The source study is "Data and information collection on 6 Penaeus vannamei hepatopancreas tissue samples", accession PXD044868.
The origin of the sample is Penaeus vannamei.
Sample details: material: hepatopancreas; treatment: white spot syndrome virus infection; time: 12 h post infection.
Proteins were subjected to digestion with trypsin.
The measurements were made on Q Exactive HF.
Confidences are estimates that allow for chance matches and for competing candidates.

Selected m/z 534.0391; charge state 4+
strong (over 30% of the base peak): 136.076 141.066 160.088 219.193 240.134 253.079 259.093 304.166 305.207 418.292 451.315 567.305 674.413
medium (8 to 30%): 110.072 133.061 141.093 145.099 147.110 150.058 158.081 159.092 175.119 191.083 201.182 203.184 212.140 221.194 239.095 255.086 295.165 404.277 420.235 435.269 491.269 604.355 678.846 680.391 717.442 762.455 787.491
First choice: (itraq8)-FDLPPGVLEHFETATR
Confidence in the match: 90%
Mods: an iTRAQ 8-plex tag on the N-terminus
Molecular formula: C91[13C]7H149N24[15N]O28
Bond coverage: 4 of 15
Neutral mass: 2132.127 Da
Order not shown by the fragments: F1-D2, P5-T15
Peak identities: 175.12: y1; 678.85: y12++; 567.31: b2; 680.39: b3; 110.07: immonium H